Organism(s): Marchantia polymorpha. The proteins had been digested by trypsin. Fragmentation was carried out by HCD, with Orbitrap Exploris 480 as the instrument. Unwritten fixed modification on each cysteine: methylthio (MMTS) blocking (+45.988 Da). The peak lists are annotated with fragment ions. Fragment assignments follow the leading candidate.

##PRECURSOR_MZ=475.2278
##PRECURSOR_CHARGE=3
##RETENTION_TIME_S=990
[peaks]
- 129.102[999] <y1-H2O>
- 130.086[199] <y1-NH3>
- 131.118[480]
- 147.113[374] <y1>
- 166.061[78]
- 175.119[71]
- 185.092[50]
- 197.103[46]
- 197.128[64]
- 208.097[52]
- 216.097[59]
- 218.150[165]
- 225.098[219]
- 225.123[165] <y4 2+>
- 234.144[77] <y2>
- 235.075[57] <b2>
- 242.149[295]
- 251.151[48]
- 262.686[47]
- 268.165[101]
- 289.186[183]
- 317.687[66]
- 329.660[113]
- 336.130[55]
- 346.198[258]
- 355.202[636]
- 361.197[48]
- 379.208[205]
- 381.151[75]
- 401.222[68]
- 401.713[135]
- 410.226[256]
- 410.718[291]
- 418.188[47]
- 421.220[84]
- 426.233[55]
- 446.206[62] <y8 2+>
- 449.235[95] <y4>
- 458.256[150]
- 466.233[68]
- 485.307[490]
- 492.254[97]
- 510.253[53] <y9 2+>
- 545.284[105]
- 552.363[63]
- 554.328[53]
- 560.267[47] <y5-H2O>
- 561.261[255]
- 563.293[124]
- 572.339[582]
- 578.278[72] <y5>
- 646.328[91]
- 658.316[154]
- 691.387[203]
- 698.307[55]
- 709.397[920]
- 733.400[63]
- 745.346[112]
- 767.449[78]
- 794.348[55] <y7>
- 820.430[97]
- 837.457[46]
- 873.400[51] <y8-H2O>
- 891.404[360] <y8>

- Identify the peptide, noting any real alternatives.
  - M[+15.9949]SGLKPSEESQSK (near certain)

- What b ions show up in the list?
  b2.

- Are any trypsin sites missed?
  None were missed.

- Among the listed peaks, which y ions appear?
  y1, y2, y4, y5, y7, y8 and y9.